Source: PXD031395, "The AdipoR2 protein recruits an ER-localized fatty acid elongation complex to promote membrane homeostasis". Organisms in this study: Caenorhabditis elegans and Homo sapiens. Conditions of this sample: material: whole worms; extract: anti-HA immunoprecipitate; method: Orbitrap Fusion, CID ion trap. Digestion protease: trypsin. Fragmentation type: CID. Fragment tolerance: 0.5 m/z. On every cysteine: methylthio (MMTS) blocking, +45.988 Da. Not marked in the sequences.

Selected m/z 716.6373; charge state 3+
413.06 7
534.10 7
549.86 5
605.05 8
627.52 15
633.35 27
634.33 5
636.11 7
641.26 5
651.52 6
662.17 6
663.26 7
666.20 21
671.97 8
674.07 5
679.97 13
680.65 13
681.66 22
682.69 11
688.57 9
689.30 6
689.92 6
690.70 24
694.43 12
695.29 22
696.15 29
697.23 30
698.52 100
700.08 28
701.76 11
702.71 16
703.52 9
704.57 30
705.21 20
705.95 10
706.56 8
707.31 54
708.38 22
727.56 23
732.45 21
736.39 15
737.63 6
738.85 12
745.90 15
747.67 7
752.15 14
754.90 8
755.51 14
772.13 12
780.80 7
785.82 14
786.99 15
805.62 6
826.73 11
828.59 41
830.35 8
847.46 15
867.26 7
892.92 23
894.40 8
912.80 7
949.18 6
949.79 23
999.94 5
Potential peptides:
- CTLEFQVITGGHYDVDCR | near certain, 99%
Modified residues: only the fixed ones
Molecular formula: C90H138N24O29S4
Precursor mass error: -2.0 ppm
Explained intensity: 14%
Cleavages seen: 7 of 17
Residues the ladder does not order: I8-R18
Explained peaks:
413.06 7 n/a
534.10 7 n/a
549.86 5 n/a
605.05 8 n/a
627.52 15 n/a
633.35 27 n/a
634.33 5 n/a
636.11 7 n/a
641.26 5 y11²⁺
651.52 6 n/a
662.17 6 n/a
663.26 7 n/a
666.20 21 n/a
671.97 8 n/a
674.07 5 n/a
679.97 13 n/a
680.65 13 n/a
681.66 22 n/a
682.69 11 n/a
688.57 9 n/a
689.30 6 n/a
689.92 6 n/a
690.70 24 y12²⁺
694.43 12 n/a
695.29 22 n/a
696.15 29 n/a
697.23 30 n/a
698.52 100 n/a
700.08 28 n/a
701.76 11 n/a
702.71 16 n/a
703.52 9 n/a
704.57 30 n/a
705.21 20 n/a
705.95 10 n/a
706.56 8 n/a
707.31 54 n/a
708.38 22 n/a
727.56 23 n/a
732.45 21 n/a
736.39 15 n/a
737.63 6 n/a
738.85 12 n/a
745.90 15 n/a
747.67 7 n/a
752.15 14 n/a
754.90 8 y13²⁺
755.51 14 n/a
772.13 12 n/a
780.80 7 n/a
785.82 14 n/a
786.99 15 n/a
805.62 6 n/a
826.73 11 n/a
828.59 41 y14²⁺
830.35 8 n/a
847.46 15 n/a
867.26 7 b7
892.92 23 y15²⁺
894.40 8 n/a
912.80 7 n/a
949.18 6 n/a
949.79 23 y16²⁺
999.94 5 y17²⁺